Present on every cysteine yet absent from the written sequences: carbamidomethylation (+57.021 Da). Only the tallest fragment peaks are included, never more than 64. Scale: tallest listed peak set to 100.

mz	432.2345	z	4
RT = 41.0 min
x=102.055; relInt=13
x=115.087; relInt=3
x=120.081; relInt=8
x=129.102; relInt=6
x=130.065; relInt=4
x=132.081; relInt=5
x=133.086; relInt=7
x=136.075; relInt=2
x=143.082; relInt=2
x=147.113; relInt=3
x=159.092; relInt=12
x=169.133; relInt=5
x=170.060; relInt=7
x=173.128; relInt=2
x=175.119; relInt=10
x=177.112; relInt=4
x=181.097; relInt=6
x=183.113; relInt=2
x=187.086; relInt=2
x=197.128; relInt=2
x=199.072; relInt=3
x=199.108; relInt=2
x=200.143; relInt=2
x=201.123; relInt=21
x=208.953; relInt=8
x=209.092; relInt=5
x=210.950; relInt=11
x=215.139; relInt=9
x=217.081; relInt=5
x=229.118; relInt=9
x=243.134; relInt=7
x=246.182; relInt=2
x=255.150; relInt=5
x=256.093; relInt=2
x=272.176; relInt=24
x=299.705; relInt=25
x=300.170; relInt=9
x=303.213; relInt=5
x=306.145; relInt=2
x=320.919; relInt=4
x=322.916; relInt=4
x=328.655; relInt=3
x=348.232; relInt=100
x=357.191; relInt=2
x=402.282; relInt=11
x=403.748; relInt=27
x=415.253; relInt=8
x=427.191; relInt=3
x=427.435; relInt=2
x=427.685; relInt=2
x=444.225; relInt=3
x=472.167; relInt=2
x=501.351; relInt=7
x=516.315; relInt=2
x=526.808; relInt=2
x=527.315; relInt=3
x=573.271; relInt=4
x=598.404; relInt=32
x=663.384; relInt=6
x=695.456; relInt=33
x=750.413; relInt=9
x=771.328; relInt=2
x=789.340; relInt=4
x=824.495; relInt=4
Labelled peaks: 175.119 y1 +R | 303.213 y2 +K | 402.282 y3 +V | 501.351 y4 +V | 598.404 y5 +P | 299.705 y5++ | 695.456 y6 +P | 348.232 y6++ | 824.495 y7 +E | 526.808 y9++ +DL | 300.170 b2 +WI | 357.191 b3 +G | 444.225 b4 +S | 573.271 b5 +E | 789.340 b7 +TD | 403.748 y7-H2O++ | 771.328 b7-H2O | 272.176 a2 | 169.133 int. PV-CO | 197.128 int. PV | 199.072 int. SE-H2O | 201.123 int. DL-CO | 215.139 int. LE-CO | 217.081 int. SE | 229.118 int. DL | 243.134 int. LE | 102.055 Imm-E | 159.092 Imm-W
Sequence: WIGSETDLEPPVVKR (almost certain)
Mods: none
Elemental formula: C78H124N20O24
Intensity explained: 72%
Backbone bonds with an ion: 13 of 14
Taxon: Homo sapiens
Observed mass: 1724.909 Da
Residues whose order the peaks leave open: W1-I2

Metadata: This sample is of Homo sapiens origin. Enzyme used for proteolysis: trypsin. Fragmentation was done with HCD.